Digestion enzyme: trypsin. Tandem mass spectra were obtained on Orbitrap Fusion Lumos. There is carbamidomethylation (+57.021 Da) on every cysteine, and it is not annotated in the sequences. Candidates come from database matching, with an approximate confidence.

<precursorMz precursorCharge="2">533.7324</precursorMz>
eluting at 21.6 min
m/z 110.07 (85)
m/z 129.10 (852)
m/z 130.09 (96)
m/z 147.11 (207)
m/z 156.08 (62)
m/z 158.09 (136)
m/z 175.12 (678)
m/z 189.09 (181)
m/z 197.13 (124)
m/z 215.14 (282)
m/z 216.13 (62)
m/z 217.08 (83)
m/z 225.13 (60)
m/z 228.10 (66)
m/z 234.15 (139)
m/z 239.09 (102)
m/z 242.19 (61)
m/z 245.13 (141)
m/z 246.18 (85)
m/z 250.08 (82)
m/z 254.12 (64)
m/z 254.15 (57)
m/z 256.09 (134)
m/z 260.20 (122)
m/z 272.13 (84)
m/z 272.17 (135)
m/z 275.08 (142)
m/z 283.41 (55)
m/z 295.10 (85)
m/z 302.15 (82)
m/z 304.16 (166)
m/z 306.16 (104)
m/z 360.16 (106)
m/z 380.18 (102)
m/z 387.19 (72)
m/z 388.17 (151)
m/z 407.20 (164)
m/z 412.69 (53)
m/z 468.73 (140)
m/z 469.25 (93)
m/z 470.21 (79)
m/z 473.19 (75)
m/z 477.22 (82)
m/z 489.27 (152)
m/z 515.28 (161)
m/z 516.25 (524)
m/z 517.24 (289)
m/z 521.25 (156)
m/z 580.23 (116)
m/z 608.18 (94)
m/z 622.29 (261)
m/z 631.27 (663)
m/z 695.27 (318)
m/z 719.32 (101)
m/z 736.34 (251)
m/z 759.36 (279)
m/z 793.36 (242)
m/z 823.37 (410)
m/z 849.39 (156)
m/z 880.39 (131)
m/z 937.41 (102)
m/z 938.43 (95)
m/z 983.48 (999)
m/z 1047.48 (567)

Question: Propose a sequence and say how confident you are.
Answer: EGSGNTNTMR
P(correct): 99%

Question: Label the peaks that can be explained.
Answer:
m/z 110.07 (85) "?"
m/z 129.10 (852) "?"
m/z 130.09 (96) "?"
m/z 147.11 (207) "?"
m/z 156.08 (62) "?"
m/z 158.09 (136) "y1-NH3"
m/z 175.12 (678) "y1"
m/z 189.09 (181) "?"
m/z 197.13 (124) "?"
m/z 215.14 (282) "?"
m/z 216.13 (62) "?"
m/z 217.08 (83) "?"
m/z 225.13 (60) "?"
m/z 228.10 (66) "?"
m/z 234.15 (139) "?"
m/z 239.09 (102) "?"
m/z 242.19 (61) "?"
m/z 245.13 (141) "?"
m/z 246.18 (85) "?"
m/z 250.08 (82) "?"
m/z 254.12 (64) "?"
m/z 254.15 (57) "?"
m/z 256.09 (134) "b3-H2O"
m/z 260.20 (122) "?"
m/z 272.13 (84) "?"
m/z 272.17 (135) "?"
m/z 275.08 (142) "?"
m/z 283.41 (55) "?"
m/z 295.10 (85) "?"
m/z 302.15 (82) "?"
m/z 304.16 (166) "?"
m/z 306.16 (104) "y2"
m/z 360.16 (106) "y6-NH3²⁺"
m/z 380.18 (102) "?"
m/z 387.19 (72) "?"
m/z 388.17 (151) "?"
m/z 407.20 (164) "y3"
m/z 412.69 (53) "?"
m/z 468.73 (140) "?"
m/z 469.25 (93) "?"
m/z 470.21 (79) "?"
m/z 473.19 (75) "?"
m/z 477.22 (82) "?"
m/z 489.27 (152) "?"
m/z 515.28 (161) "?"
m/z 516.25 (524) "?"
m/z 517.24 (289) "?"
m/z 521.25 (156) "y4"
m/z 580.23 (116) "?"
m/z 608.18 (94) "?"
m/z 622.29 (261) "y5"
m/z 631.27 (663) "?"
m/z 695.27 (318) "?"
m/z 719.32 (101) "y6-NH3"
m/z 736.34 (251) "y6"
m/z 759.36 (279) "?"
m/z 793.36 (242) "y7"
m/z 823.37 (410) "?"
m/z 849.39 (156) "?"
m/z 880.39 (131) "y8"
m/z 937.41 (102) "y9"
m/z 938.43 (95) "?"
m/z 983.48 (999) "?"
m/z 1047.48 (567) "?"

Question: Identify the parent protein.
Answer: Pyruvate kinase C-terminal domain-containing protein (g.25097, A0A1B6ENR2, Cuerna arida), residues 125 to 134.

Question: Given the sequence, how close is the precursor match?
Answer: -0.6 ppm, based on a calculated m/z of 533.7327.

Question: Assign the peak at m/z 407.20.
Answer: At m/z 407.20 the ion is y3, which denotes the last 3 residues (TMR), charge 1+.

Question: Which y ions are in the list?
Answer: y1, y2, y3, y4, y5, y6, y7, y8 and y9.